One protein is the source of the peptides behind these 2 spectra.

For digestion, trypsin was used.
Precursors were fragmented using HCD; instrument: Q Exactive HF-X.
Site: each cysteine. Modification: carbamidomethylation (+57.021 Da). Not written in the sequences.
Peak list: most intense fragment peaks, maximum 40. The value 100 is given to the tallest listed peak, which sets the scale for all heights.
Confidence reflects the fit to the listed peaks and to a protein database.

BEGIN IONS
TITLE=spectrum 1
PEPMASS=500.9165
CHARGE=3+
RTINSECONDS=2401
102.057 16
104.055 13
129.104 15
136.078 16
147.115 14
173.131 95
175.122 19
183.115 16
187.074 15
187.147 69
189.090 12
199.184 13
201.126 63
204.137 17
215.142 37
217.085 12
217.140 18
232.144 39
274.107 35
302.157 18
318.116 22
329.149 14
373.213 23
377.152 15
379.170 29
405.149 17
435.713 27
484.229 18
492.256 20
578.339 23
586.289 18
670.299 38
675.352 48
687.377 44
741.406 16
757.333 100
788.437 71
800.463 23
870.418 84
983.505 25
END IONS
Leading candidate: LSEGMILSGEHDGR
Chance of being right: 0.99
Peak annotations: immonium E (102.057), immonium M (104.055), a2 (173.131), y1 (175.122), b2-H2O (183.115), int(EG) (187.074), int(SE-CO) (189.090), b2 (201.126), int(SE) (217.085), y2 (232.144), int(SEG) (274.107), int(GMI) (302.157), int(EGM) (318.116), y7(2+) (379.170), int(SEGM) (405.149), y8(2+) (435.713), y4 (484.229), y9(2+) (492.256), y11(2+) (586.289), y6 (670.299), y7 (757.333), y8 (870.418), y9 (983.505)

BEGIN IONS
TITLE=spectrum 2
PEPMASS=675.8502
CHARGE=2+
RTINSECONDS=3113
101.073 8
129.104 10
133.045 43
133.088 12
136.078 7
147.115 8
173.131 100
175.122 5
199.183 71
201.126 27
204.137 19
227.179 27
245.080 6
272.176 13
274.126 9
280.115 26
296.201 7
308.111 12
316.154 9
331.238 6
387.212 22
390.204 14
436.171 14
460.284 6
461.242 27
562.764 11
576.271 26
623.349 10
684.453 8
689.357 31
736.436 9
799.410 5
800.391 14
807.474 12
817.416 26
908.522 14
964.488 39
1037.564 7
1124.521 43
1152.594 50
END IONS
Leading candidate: LLCFQLDAGEGK
Chance of being right: 0.99
Peak annotations: immonium Q (101.073), y1-H2O (129.104), immonium C(cam) (133.045), y1 (147.115), a2 (199.183), y2 (204.137), b2 (227.179), int(LC) (274.126), int(CF-CO) (280.115), int(CF) (308.111), y3-NH3 (316.154), b3 (387.212), y4 (390.204), int(CFQ) (436.171), y5 (461.242), y10(2+) (562.764), y6 (576.271), y7 (689.357), y8-H2O (799.410), y8-NH3 (800.391), y8 (817.416), y9 (964.488), y10 (1124.521)

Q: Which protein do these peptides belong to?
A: Methionine--tRNA ligase (metS, A0A1D2KGM5, Brochothrix thermosphacta).

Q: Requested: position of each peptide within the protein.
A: LLCFQLDAGEGK (586-597), LSEGMILSGEHDGR (634-647).

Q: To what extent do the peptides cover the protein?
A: 4% (26 of 664 residues).